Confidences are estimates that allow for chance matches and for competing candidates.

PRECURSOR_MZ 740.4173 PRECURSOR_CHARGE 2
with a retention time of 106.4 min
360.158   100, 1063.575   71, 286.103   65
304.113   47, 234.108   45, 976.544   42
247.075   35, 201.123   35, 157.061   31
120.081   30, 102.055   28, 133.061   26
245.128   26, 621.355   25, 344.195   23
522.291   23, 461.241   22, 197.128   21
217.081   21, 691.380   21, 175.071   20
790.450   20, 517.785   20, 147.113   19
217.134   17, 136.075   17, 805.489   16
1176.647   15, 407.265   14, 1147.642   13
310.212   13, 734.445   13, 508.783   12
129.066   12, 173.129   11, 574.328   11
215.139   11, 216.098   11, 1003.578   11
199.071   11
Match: FPVIPEHTLLVTN [0.99]
PTMs: none
Calculated monoisotopic mass: 1478.8133 Da
Bond coverage: 7 of 12
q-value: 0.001
Peptide ends: one end was not made by the enzyme
Annotated peaks: 133.061 = y1+; 234.108 = y2+; 245.128 = b2+; 344.195 = b3+; 461.241 = b8++; 517.785 = b9++; 1147.642 = b10+; 574.328 = b10++; 216.098 = y2-H2O+; 217.081 = y2-NH3+; 508.783 = b9-H2O++; 217.134 = a2+; 310.212 = int. PVI; 407.265 = int. PVIP; 102.055 = Imm-E; 120.081 = Imm-F

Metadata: The digesting enzyme was trypsin. The fragments were produced by HCD.